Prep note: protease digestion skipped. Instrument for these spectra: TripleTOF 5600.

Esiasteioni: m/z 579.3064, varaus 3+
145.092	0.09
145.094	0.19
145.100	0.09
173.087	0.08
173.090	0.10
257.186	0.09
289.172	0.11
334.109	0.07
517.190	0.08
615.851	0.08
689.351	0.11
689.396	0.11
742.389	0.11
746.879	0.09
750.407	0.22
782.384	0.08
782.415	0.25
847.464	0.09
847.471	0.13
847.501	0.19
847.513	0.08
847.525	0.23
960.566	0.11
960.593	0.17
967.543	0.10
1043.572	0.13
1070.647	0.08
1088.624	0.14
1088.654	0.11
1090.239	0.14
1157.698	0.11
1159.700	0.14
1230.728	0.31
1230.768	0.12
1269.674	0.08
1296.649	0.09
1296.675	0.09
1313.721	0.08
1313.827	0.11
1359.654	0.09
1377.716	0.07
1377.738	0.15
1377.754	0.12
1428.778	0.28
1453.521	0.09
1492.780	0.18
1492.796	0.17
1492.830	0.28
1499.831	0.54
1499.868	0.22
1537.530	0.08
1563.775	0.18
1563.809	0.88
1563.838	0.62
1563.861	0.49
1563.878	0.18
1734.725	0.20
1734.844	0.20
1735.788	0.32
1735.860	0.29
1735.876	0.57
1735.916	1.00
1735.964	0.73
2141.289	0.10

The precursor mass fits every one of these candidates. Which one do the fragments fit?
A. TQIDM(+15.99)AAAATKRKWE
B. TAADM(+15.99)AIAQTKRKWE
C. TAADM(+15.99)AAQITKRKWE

C; TAADM(+15.99)AAQITKRKWE.

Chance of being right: 99%
Peak assignments: 145.100: a2, 173.090: b2, 334.109: ADM(+15.99) internal, 615.851: y10(2+), 689.351: y11(2+), 746.879: y12(2+), 750.407: y13-CH4SO(2+), 782.415: y13(2+), 847.471: y6, 960.566: y7, 1070.647: y8-H2O, 1088.624: y8, 1159.700: y9, 1230.728: y10, 1313.721: y11-CH4SO, 1377.738: y11, 1428.778: y12-CH4SO, 1492.780: y12, 1563.809: y13, 1735.876: prec